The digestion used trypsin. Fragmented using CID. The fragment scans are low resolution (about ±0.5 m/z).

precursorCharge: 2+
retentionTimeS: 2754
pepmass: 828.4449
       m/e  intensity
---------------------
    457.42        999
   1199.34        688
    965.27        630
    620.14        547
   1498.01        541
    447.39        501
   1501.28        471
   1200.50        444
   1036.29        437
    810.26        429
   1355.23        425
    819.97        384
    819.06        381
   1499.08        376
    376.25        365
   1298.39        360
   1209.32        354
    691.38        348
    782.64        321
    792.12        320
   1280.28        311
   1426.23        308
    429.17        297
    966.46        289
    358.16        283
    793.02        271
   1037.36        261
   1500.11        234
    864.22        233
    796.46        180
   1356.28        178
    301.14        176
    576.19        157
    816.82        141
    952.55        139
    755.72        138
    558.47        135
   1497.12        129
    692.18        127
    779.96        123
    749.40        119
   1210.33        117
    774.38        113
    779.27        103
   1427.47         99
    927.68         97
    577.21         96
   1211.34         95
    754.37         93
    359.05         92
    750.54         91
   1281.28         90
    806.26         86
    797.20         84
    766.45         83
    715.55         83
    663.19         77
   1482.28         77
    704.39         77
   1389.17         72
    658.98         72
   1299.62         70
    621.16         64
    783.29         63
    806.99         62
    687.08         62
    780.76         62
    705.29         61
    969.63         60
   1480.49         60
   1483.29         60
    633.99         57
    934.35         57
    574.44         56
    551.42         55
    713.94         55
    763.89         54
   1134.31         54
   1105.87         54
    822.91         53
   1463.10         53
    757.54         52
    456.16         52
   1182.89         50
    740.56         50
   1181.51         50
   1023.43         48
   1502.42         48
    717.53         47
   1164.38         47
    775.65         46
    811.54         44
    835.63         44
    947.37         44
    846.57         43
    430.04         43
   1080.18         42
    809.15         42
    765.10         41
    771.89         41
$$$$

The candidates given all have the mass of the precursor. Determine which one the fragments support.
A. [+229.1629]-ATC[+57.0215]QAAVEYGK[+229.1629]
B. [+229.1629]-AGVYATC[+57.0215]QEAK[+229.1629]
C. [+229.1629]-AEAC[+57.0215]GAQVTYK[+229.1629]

It is B, [+229.1629]-AGVYATC[+57.0215]QEAK[+229.1629].

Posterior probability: 99%
Identified fragments:
| m/z | ion |
|---|---|
| 301.14 | b1 |
| 358.16 | b2 or y1-H2O |
| 376.25 | y1 |
| 429.17 | a3 or y2-H2O |
| 447.39 | y2 |
| 576.19 | y3 |
| 620.14 | b4 |
| 621.16 | b4 13C |
| 663.19 | a5 |
| 687.08 | y4-NH3 |
| 691.38 | b5 |
| 692.18 | b5 13C |
| 704.39 | y4 |
| 792.12 | b6 |
| 819.06 | precursor-H2O^2 |
| 864.22 | y5 |
| 934.35 | b7-H2O |
| 947.37 | y6-H2O |
| 965.27 | y6 |
| 966.46 | y6 13C |
| 1036.29 | y7 |
| 1037.36 | y7 13C |
| 1080.18 | b8 |
| 1199.34 | y8 |
| 1200.50 | y8 13C |
| 1209.32 | b9 |
| 1210.33 | b9 13C |
| 1280.28 | b10 |
| 1281.28 | b10 13C |
| 1298.39 | y9 |
| 1355.23 | y10 |
| 1356.28 | y10 13C |